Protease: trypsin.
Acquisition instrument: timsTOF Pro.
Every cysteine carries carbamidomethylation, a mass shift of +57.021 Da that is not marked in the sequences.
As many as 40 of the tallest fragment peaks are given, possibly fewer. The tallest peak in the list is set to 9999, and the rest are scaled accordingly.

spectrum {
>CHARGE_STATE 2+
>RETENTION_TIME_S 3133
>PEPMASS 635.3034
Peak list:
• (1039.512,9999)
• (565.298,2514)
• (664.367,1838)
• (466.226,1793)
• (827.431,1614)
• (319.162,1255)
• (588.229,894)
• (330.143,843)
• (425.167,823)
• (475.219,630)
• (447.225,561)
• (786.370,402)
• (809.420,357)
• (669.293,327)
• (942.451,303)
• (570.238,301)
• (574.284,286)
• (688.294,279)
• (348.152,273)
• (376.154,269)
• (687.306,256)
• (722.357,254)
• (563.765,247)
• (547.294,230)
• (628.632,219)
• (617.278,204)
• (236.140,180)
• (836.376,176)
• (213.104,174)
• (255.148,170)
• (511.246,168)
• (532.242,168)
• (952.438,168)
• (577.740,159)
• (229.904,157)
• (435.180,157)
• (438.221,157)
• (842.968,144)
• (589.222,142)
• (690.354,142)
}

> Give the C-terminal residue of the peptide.
Lysine (K).

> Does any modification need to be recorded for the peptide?
Yes. The peptide carries the following: deamidation on N9.

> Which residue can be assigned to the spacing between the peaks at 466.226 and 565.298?
Gap of 99.072 observed, consistent with residue mass 99.068 for valine (V).

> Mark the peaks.
ion	m/z
y3+ +N(deam)GK	319.162
y4+ +F	466.226
y5+ +V	565.298
y6+ +V	664.367
y7+ +Y	827.431
y8+ +D	942.451
y9+ +P	1039.512
y9-H2O++	511.246
b4-H2O+	425.167
b5-H2O+	588.229
b6-H2O+	687.306
b7-H2O+	786.370
int(PDYV)	475.219
int(PDYVV)	574.284

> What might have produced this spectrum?
ETPDYVVFN(deam)GK, probability 95%

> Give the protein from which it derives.
Copper-containing nitrite reductase (BKM63_13055, A0A1J7BRZ2), residues 221 to 231 (not unique: other genes encoding it, 1).